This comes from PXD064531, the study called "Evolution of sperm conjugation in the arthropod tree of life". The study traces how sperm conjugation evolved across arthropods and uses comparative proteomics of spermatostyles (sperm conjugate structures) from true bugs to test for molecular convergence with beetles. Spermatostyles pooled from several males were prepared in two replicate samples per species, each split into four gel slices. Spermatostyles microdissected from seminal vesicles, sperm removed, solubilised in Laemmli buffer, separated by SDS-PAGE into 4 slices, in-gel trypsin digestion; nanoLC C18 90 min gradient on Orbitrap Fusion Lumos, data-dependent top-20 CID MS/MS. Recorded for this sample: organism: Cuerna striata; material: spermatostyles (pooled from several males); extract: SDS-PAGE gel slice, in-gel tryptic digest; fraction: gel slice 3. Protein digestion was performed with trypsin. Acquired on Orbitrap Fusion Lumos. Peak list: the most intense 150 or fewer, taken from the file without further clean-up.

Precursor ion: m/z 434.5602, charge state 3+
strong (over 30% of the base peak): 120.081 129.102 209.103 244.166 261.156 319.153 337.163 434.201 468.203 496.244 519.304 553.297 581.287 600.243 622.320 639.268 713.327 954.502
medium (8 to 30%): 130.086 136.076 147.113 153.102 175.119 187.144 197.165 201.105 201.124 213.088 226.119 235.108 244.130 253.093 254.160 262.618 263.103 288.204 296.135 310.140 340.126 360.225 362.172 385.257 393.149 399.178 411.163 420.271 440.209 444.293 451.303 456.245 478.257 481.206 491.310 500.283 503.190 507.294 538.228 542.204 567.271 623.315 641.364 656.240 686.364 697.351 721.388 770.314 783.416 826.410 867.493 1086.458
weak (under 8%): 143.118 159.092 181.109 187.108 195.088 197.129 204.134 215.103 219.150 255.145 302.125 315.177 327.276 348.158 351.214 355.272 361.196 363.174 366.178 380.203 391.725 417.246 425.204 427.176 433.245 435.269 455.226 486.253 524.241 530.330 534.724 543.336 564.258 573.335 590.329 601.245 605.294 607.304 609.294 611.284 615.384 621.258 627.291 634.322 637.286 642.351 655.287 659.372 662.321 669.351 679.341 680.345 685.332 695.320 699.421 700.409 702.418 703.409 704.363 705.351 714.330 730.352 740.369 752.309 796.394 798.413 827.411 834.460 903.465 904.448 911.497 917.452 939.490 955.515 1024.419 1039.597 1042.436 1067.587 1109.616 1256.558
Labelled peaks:
- 468.203: b4+
- 337.163: b3+
- 319.153: b3-H2O+
- 129.102: y1-H2O+
- 261.156: y2+
- 622.320: y5+
- 120.081: imm(F)
- 209.103: b2+
- 581.287: b5+
- 362.172: int. VDF
- 147.113: y1+
- 721.388: y6+
- 507.294: y4+
- 440.209: a4+
- 360.225: y3+
- 244.130: y2-NH3+
- 130.086: y1-NH3+
- 363.174: int. VDF 13C
- 361.196: y6++
- 181.109: a2+
- 605.294: y5-NH3+
- 564.258: b5-NH3+
- 704.363: y6-NH3+
Sequence: HAQMLVDFVNK
P(correct): 99%
Mods: none
Elemental formula: C58H92N16O16S
Calculated mass: 1300.6598 Da
Precursor error: -0.8 ppm
Cleavages seen: 9 of 10
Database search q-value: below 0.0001
Observed mass: 1300.659 Da
Order taken from the database: H1-A2
Looks chimeric with: KILPYSHDLIPPDPK/4 at m/z 434.00, with y2+ 244.166, b3+ 355.272, y4+ 456.245, y5+ 553.297, b5+ 615.384, b6+ 702.418, b8+ 954.502, b9+ 1067.587